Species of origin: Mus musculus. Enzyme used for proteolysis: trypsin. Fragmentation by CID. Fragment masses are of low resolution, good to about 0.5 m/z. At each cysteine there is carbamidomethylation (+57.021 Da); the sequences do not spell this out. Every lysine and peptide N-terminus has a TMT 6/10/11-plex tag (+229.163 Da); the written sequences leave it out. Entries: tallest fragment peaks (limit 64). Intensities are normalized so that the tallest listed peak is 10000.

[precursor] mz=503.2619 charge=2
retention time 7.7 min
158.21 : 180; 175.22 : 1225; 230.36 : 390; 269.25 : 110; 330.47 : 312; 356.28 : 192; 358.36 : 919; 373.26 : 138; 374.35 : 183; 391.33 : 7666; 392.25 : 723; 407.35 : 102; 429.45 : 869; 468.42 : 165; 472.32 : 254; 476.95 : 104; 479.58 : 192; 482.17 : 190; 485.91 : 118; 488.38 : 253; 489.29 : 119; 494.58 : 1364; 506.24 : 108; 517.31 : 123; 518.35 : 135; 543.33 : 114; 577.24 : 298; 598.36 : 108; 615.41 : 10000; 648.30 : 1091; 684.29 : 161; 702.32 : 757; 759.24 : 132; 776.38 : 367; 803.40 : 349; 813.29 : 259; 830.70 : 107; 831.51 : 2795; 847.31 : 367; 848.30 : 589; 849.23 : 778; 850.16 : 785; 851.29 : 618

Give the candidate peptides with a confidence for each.
QAADSER (prob. 0.99)

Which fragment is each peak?
mz,ion
175.22,y1
330.47,a1
358.36,b1
391.33,y3
392.25,y3 isotope
429.45,b2
472.32,a3
488.38,y4-H2O
494.58,precursor-H2O^2+
577.24,y5
615.41,b4
648.30,y6
702.32,b5
831.51,b6

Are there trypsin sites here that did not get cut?
Missed sites: 0.

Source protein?
Cytoskeleton-associated protein 4 (Ckap4, Q8BMK4), residues 320 to 326.

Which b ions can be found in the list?
b1, b2, b4, b5 and b6.

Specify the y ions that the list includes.
y1, y3, y5 and y6.